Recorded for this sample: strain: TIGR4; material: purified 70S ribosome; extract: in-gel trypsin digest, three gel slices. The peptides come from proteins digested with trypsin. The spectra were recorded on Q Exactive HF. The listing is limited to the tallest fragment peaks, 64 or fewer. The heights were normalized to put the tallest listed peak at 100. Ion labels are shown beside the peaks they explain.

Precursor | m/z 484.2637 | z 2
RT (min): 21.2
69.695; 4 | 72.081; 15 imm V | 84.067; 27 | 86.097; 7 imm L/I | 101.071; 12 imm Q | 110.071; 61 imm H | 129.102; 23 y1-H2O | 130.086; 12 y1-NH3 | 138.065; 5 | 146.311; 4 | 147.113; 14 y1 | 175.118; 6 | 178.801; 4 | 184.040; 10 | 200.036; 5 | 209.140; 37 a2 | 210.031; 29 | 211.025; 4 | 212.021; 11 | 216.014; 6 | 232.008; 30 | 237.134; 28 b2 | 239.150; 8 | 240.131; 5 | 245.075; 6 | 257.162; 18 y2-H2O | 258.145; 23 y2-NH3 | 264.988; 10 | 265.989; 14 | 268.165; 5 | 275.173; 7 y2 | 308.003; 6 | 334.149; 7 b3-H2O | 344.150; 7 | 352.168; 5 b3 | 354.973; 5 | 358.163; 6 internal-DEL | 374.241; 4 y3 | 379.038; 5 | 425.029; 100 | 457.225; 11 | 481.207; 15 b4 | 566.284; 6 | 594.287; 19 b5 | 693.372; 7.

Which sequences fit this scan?
HVDELVQK
ID confidence: secure

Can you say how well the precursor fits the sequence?
Calculated m/z 484.2640 implies an error of -0.6 ppm.

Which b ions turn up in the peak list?
b2, b3, b4 and b5.